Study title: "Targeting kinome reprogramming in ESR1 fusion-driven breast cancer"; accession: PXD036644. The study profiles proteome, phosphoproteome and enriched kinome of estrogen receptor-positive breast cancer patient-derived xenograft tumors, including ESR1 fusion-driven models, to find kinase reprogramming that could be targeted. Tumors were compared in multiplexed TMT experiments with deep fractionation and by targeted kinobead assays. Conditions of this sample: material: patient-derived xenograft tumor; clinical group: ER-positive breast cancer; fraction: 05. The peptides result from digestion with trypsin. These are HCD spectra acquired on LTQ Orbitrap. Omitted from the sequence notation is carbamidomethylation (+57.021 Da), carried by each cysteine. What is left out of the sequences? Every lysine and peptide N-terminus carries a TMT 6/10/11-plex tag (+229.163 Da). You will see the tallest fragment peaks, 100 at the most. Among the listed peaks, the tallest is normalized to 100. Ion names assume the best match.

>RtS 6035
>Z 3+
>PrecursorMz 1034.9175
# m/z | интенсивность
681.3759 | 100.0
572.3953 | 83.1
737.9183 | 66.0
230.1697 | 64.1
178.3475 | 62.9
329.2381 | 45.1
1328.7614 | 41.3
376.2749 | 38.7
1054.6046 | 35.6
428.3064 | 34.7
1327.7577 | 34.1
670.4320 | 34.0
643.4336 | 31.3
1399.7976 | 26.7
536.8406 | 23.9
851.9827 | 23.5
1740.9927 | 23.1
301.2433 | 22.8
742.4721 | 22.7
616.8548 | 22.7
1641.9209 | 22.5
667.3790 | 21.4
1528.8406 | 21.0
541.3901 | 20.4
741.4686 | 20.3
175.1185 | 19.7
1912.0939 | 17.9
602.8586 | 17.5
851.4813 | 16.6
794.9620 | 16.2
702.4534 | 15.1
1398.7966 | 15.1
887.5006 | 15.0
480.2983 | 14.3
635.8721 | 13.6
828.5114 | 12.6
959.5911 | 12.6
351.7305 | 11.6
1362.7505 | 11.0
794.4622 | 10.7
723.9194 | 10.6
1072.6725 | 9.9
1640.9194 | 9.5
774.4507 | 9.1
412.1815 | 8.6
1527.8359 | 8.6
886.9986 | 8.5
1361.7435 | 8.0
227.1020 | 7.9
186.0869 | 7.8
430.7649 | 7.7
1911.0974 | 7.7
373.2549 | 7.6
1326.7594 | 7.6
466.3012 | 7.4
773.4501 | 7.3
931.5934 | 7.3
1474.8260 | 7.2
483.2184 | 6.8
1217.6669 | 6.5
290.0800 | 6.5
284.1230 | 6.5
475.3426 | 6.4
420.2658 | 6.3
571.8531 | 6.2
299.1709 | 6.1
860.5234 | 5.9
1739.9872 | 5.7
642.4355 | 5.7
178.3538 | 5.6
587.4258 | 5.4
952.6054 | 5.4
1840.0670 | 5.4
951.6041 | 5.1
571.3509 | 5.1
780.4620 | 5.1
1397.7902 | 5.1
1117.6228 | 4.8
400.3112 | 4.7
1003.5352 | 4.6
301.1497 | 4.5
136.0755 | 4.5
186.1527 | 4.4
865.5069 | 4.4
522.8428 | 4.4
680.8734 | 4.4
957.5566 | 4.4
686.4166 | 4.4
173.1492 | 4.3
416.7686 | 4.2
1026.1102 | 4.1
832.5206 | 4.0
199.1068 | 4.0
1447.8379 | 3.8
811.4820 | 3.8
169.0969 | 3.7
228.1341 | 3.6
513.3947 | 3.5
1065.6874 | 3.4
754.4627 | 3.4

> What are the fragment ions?
376.2749 y1+; 475.3426 y2+; 572.3953 y3+; 643.4336 y4+; 828.5114 y6+; 957.5566 y7+; 1054.6046 y8+; 1217.6669 y9+; 587.4258 b1+; 702.4534 b2+; 351.7305 b2++; 860.5234 b4+; 430.7649 b4++; 959.5911 b5+; 480.2983 b5++; 1072.6725 b6+; 536.8406 b6++; 616.8548 b7++; 1361.7435 b8+; 681.3759 b8++; 1474.8260 b9+; 737.9183 b9++; 794.4622 b10++; 851.4813 b11++; 886.9986 b12++; 754.4627 y5-NH3+; 811.4820 y6-NH3+; 741.4686 b3-H2O+; 832.5206 a4+; 931.5934 a5+; 284.1230 PEG internal; 299.1709 INA internal; 412.1815 PEGQ internal; 483.2184 PEGQA internal; 136.0755 immonium Y; 230.1697 whole tag; 794.9620 b10++ 13C; 851.9827 b11++ 13C; 887.5006 b12++ 13C; 1362.7505 b8+ 13C

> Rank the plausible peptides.
KDGTVLCELINALYPEGQAPVK [0.99]

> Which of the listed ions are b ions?
b1, b2, b4, b5, b6, b7, b8, b9, b10, b11 and b12.

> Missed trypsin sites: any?
The peptide has 1, after K1.

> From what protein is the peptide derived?
Transgelin-2 (TAGLN2, P37802, Homo sapiens), residues 57 to 78.